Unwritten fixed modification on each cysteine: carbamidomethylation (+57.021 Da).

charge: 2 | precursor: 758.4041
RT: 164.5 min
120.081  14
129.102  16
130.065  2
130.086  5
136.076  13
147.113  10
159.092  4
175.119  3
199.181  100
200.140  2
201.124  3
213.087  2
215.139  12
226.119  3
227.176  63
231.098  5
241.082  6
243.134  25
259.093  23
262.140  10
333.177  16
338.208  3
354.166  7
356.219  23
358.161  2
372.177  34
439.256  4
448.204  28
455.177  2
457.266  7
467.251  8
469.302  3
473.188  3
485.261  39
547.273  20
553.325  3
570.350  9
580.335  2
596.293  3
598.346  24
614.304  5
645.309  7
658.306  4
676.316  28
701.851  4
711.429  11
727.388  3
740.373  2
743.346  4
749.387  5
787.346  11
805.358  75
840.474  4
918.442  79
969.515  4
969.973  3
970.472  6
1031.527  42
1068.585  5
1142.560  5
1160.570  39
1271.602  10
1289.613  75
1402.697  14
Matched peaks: 147.113 = y1 | 262.140 = y2 | 333.177 = y3 | 448.204 = y4 | 547.273 = y5 | 676.316 = y6 | 805.358 = y7 | 918.442 = y8 | 1031.527 = y9 | 1160.570 = y10 | 1289.613 = y11 | 645.309 = y11^2+ | 1402.697 = y12 | 701.851 = y12^2+ | 227.176 = b2 | 356.219 = b3 | 485.261 = b4 | 598.346 = b5 | 711.429 = b6 | 840.474 = b7 | 969.515 = b8 | 1068.585 = b9 | 129.102 = y1-H2O | 130.086 = y1-NH3 | 658.306 = y6-H2O | 787.346 = y7-H2O | 1142.560 = y10-H2O | 1271.602 = y11-H2O | 338.208 = b3-H2O | 467.251 = b4-H2O | 580.335 = b5-H2O | 199.181 = a2 | 457.266 = a4 | 570.350 = a5 | 749.387 = precursor-H2O^2+ | 215.139 = int(LE-CO) | 231.098 = int(EE-CO) | 241.082 = int(EE-H2O) | 243.134 = int(LE) | 259.093 = int(EE) | 354.166 = int(LEE-H2O) | 358.161 = int(EEV) | 372.177 = int(LEE) | 473.188 = int(EEVD)
Peptide: ILEELIEEVDADK
Estimated confidence: 99%
Close rivals: nothing close
Precursor error: +14.6 ppm; Matched intensity: 92%; Cleavages seen: 12 of 12; Precursor neutral mass: 1514.794 Da; Stretches of unproven order: none

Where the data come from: Sample source (organism): Bombyx mori. Recorded for this sample: extract: HILIC glycopeptide enrichment, trypsin in-solution digest. Proteolytic enzyme: trypsin. Recorded with HCD fragmentation (instrument: Q Exactive HF).